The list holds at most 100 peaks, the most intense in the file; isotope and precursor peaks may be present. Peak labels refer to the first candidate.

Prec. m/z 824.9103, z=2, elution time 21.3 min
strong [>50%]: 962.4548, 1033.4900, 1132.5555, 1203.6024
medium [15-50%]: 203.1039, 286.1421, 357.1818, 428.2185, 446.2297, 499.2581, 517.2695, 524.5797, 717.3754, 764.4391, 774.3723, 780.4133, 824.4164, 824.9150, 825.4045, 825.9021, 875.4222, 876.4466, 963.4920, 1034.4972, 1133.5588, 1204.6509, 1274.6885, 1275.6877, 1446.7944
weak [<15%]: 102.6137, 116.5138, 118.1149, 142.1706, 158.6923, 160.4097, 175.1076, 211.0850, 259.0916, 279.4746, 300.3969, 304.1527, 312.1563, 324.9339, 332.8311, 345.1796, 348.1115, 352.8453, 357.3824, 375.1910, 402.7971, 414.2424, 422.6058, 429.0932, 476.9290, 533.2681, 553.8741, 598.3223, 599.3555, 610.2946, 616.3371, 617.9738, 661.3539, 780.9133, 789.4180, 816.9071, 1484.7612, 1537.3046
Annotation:
533.27	y5
774.37	y8 +GPS
875.42	y9 +T
962.45	y10 +S
1033.49	y11 +A
1132.56	y12 +V
203.10	b2 +TT
304.15	b3 +T
375.19	b4 +A
446.23	b5 +A
517.27	b6 +A
616.34	b7 +V
1203.60	b14
286.14	b3-H2O
357.18	b4-H2O
428.22	b5-H2O
499.26	b6-H2O
598.32	b7-H2O
175.11	a2
824.92	p++
345.18	int TTAA
1034.50	y11 iso1
1133.56	y12 iso1
Possible identities:
  TTTAAAVASTGPSSRSPS [0.99]
PTMs: none
Molecular formula: C66H113N21O28
Calculated mass: 1647.8064 Da
Mass error: -0.2 ppm
Bond coverage: 11 of 17
Protein match: Microtubule-associated protein 4 (MAP4, P27816)
Protein positions: 810-827
Taxon: Homo sapiens
Measured neutral mass: 1647.806 Da

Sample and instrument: The sample derives from Homo sapiens. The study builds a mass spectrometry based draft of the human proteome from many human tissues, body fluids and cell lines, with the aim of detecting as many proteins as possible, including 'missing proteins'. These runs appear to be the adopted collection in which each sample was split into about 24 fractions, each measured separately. Fragmentation technique: HCD.